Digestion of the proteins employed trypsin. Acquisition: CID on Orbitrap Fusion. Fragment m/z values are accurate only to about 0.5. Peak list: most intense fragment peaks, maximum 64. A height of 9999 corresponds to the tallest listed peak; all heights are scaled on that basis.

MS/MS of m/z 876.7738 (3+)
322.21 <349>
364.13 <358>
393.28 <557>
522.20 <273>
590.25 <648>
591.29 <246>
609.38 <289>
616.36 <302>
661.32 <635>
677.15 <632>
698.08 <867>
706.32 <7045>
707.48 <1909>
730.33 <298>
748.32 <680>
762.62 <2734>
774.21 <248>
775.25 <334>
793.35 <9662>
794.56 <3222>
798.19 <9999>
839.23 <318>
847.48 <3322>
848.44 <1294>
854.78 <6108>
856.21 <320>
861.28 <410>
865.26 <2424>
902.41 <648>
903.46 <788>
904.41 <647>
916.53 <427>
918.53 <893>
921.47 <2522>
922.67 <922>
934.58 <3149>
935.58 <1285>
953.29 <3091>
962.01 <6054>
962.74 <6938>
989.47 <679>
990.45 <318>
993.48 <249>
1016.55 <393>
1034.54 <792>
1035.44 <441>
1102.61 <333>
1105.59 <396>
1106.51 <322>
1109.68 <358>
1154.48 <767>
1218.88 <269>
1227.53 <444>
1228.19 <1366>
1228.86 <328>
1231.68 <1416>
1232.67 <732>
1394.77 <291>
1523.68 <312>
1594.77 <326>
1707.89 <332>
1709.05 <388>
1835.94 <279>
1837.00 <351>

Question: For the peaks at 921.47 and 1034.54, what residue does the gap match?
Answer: The residue mass of leucine or isoleucine (L/I) is 113.08, which matches the gap of 113.07.

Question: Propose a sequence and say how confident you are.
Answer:
1. [TMT6plex]-FEDLLSPAEYEALQSPSEAFR (prob. 0.99)

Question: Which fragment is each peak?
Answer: y2 at 322.21; y3 at 393.28; y4 at 522.20; y5 at 609.38; y6 at 706.32; y7 at 793.35; y8 at 921.47; y9 at 1034.54; y10 at 1105.59; b5 at 847.48; b6 at 934.58; b8 at 1102.61; b9 at 1231.68; b10 at 1394.77; b10(2+) at 698.08; b11 at 1523.68; b11(2+) at 762.62; b12 at 1594.77; b12(2+) at 798.19; b13 at 1707.89; b13(2+) at 854.78; b14 at 1835.94; b14(2+) at 918.53; b15(2+) at 962.01; b20(2+) at 1227.53; y8-H2O at 903.46; y9-H2O at 1016.55; b6-H2O at 916.53; b15-H2O(2+) at 953.29; b18-H2O(2+) at 1109.68; y6 13C at 707.48; b5 13C at 848.44; y8 13C at 922.67; b6 13C at 935.58; y9 13C at 1035.44; y10 13C at 1106.51; b9 13C at 1232.67; b13 13C at 1709.05; b14 13C at 1837.00

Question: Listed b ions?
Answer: b5, b6, b8, b9, b10, b11, b12, b13, b14, b15 and b20.

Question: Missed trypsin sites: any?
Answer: The peptide contains none.